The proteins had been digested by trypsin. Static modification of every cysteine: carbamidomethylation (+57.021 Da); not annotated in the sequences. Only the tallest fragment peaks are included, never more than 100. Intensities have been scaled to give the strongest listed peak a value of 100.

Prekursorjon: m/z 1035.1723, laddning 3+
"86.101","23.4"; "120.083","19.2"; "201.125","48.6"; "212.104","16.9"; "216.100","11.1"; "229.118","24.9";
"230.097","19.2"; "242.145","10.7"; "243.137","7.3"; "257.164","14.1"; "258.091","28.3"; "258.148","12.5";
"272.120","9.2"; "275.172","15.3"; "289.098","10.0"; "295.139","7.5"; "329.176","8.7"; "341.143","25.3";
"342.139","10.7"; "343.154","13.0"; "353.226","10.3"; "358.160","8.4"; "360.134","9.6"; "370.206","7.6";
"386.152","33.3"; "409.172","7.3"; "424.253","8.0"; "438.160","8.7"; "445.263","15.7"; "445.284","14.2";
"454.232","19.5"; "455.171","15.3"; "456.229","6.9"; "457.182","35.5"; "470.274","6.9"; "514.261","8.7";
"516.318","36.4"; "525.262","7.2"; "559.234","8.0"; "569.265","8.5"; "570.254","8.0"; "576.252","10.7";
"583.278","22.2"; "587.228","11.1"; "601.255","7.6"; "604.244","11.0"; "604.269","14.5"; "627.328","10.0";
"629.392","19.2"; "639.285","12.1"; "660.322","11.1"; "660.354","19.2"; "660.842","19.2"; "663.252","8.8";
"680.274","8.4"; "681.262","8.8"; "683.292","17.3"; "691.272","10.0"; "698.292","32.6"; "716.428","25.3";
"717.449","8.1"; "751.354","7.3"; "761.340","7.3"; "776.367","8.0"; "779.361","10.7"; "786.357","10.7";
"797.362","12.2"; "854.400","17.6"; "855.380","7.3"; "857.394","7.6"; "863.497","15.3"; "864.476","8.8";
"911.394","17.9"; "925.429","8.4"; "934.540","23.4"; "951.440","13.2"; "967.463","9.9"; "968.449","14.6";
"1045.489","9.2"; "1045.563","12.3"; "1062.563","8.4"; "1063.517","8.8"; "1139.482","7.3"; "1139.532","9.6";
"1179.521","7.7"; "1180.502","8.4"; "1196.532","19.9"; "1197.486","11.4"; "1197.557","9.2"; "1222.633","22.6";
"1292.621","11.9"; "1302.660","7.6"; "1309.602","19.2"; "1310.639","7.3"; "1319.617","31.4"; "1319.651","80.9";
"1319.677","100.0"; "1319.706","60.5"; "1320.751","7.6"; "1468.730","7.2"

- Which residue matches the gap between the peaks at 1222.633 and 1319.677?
  Here the gap is 97.044, a match for proline (P) with its residue mass of 97.053.

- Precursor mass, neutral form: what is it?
  By the relation M = (m/z − 1.00728) × 3, M is 3102.495 Da.

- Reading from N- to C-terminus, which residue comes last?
  K = lysine.

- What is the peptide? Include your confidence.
  DLNPNELEDVGLISAGFPCQAFSIAGLQK
Match confidence: 0.99

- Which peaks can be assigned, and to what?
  [(1319.677, "y12"), (201.125, "a2"), (516.318, "y5"), (386.152, "PCQ internal"), (341.143, "PNE internal"), (716.428, "y7"), (229.118, "b2"), (934.540, "y9"), (1222.633, "y11"), (1196.532, "b11"), (454.232, "PNEL internal"), (120.083, "imm F"), (629.392, "y6"), (660.354, "y12 2+"), (1309.602, "b12"), (683.292, "b6"), (275.172, "y2"), (863.497, "y8"), (445.284, "y4"), (258.148, "y2-NH3"), (1045.563, "y10-NH3"), (1292.621, "b12-NH3"), (216.100, "SAG internal"), (779.361, "b7-NH3"), (360.134, "CQA internal"), (1139.532, "b10"), (358.160, "LED internal"), (925.429, "b8"), (1179.521, "b11-NH3"), (1302.660, "y12-NH3"), (370.206, "AGLQ internal")]

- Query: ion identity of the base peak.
  Peak at m/z 1319.677, assigned y12: the last 12 residues (PCQAFSIAGLQK), charge 1+.

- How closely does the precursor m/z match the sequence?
  The error is -12.3 ppm relative to the theoretical m/z of 1035.1850.